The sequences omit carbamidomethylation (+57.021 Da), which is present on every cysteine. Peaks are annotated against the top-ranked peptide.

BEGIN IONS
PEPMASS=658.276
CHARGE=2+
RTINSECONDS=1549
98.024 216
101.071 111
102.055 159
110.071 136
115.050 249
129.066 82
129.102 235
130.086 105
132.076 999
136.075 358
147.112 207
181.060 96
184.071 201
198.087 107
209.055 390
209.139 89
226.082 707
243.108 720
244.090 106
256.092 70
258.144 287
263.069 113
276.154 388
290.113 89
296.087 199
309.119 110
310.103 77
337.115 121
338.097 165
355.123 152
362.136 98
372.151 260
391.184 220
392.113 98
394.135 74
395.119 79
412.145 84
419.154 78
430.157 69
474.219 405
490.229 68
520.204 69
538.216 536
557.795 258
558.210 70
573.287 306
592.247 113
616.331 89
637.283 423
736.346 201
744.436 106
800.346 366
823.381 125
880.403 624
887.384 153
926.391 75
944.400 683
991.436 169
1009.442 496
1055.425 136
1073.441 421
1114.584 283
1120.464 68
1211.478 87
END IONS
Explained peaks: y1 +K at 147.112, y2 +E at 276.154, y3 +D at 391.184, y4 +M[Oxidation] at 538.216, y5 +V at 637.283, y6 +Y at 800.346, y7 +S at 887.384, y8 +G at 944.400, y9 +E at 1073.441, b2 +NQ at 243.108, b3 +E at 372.151, y1-H2O at 129.102, y1-NH3 at 130.086, y2-H2O at 258.144, y4-CH4SO at 474.219, y4-H2O at 520.204, y5-CH4SO at 573.287, y6-CH4SO at 736.346, y7-CH4SO at 823.381, y8-CH4SO at 880.403, y8-H2O at 926.391, y9-CH4SO at 1009.442, y9-H2O at 1055.425, y10-H2O++ at 592.247, b2-NH3 at 226.082, b3-NH3 at 355.123, b4-NH3 at 412.145, int M[Oxidation]D at 263.069, int VM[Oxidation]D at 362.136, int M[Oxidation]DE at 392.113, Imm-Q at 101.071, Imm-E at 102.055, Imm-Y at 136.075
Top candidate: NQEGSYVM[Oxidation]DEK
Estimated probability: 0.99
Chemical formula: C53H82N14O23S
Monoisotopic mass: 1314.5398 Da
Matched intensity: 65%
Bond coverage: 9 of 10
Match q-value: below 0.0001
Neutral mass: 1314.537 Da
Residues whose order the peaks leave open: N1-Q2

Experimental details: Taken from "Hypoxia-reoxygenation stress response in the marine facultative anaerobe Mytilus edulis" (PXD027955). The sample was taken from Mytilus edulis. The proteins underwent trypsin digestion. Instrument | Q Exactive.